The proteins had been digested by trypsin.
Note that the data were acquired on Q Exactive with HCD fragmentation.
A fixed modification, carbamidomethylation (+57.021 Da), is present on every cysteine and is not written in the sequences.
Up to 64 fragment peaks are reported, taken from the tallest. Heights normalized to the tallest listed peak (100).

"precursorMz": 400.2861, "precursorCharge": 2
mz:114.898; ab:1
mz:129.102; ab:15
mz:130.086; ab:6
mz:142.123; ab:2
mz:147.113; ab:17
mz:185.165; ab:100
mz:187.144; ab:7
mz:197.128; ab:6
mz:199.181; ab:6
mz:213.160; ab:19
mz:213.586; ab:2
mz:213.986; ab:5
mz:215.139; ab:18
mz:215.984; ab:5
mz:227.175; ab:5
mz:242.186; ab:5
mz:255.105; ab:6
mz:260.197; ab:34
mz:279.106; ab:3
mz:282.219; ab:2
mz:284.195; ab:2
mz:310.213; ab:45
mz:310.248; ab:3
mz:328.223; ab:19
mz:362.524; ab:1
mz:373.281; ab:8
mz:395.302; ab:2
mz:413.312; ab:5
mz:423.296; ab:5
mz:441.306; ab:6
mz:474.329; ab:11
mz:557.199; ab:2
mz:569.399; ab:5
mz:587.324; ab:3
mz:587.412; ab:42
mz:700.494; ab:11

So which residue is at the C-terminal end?
The residue is lysine (K).

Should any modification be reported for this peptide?
Negative.

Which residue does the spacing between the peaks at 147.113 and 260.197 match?
gap=113.084; residue=leucine or isoleucine (L/I); residue mass=113.084

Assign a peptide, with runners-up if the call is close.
{"VILTILK": "high, 99%"}

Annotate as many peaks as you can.
  147.11 y(1)
  260.20 y(2)
  373.28 y(3)
  474.33 y(4)
  587.41 y(5)
  700.49 y(6)
  213.16 b(2)
  129.10 y(1)-H2O
  130.09 y(1)-NH3
  242.19 y(2)-H2O
  569.40 y(5)-H2O
  185.17 a(2)
  187.14 int. LT-CO
  197.13 int. LT-H2O
  199.18 int. IL-CO
  215.14 int. LT
  227.18 int. IL
  310.21 int. ILT-H2O
  328.22 int. ILT
  441.31 int. ILTI

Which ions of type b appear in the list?
b2.

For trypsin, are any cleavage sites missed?
Missed sites: 0.

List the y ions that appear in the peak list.
y1, y2, y3, y4, y5 and y6.

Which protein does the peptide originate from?
Sex hormone-binding globulin (shbg, A0A1S3N6W1), residues 288 to 294.